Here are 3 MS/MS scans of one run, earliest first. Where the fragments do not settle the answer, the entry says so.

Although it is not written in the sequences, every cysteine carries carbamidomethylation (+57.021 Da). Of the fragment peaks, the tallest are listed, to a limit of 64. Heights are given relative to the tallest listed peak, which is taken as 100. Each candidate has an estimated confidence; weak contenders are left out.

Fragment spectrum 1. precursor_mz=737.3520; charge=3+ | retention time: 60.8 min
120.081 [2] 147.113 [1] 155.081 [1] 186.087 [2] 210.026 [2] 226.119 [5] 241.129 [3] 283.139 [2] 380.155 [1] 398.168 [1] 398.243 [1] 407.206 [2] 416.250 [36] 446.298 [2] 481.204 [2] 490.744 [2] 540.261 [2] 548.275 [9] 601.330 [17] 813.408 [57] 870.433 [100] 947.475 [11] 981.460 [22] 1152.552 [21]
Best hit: GENGPTGAVGFAGPQGPDGQP[Oxidation]GVK
Est. probability: 0.40
Could also be: none close
Labelled peaks: y1 at 147.113, y4 at 416.250, y6 at 601.330, y8 at 813.408, y8^2 at 407.206, y9 at 870.433, y11^2 at 548.275, y4-H2O at 398.243, y10-NH3 at 981.460, y10-H2O^2 at 490.744, int(GP) at 155.081, int(QG) at 186.087, int(PQ) at 226.119, int(GPQ) at 283.139, int(ENGP) at 398.168, imm(F) at 120.081

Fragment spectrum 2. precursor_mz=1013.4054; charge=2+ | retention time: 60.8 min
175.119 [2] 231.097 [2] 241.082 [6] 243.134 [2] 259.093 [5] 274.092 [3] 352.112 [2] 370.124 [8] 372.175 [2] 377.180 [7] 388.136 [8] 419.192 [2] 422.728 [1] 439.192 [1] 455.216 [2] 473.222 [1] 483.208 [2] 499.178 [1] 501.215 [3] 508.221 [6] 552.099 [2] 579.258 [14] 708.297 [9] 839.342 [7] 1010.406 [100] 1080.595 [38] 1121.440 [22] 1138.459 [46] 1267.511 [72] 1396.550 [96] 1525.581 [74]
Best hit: EEELEEEQGNMEAMSDR
Est. probability: 0.99
Could also be: none close
Labelled peaks: y1 at 175.119, y3 at 377.180, y4 at 508.221, y5 at 579.258, y6 at 708.297, y7 at 839.342, y9 at 1010.406, y10 at 1138.459, y11 at 1267.511, y12 at 1396.550, y13 at 1525.581, b2 at 259.093, b3 at 388.136, b4 at 501.215, y10-NH3 at 1121.440, b2-H2O at 241.082, b3-H2O at 370.124, b4-H2O at 483.208, a2 at 231.097, a4 at 473.222, int(EL) at 243.134, int(EEL) at 372.175

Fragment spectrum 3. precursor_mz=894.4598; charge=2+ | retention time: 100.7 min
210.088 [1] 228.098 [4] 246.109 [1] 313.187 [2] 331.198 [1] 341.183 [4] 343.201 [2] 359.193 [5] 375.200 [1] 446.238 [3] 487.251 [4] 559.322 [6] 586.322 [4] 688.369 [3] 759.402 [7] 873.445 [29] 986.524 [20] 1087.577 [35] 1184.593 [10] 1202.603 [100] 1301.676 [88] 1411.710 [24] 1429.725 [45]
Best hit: [Carbamyl]-TTLQVDTLNAELAAER
Est. probability: 0.85
Could also be: none close
Labelled peaks: y3 at 375.200, y4 at 446.238, y5 at 559.322, y6 at 688.369, y7 at 759.402, y8 at 873.445, y9 at 986.524, y10 at 1087.577, y11 at 1202.603, y12 at 1301.676, y13 at 1429.725, b2 at 246.109, b3 at 359.193, b4 at 487.251, b5 at 586.322, y11-H2O at 1184.593, y13-H2O at 1411.710, b2-H2O at 228.098, b3-H2O at 341.183, a3 at 331.198, int(TLQ) at 343.201

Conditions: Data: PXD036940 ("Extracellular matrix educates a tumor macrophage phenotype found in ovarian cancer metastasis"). Sample: Homo sapiens. Sample details: clinical group: ovarian cancer metastasis; extract: ECM enrichment, urea solubilization, trypsin digest. Proteins were proteolysed with trypsin. Instrument: Q Exactive.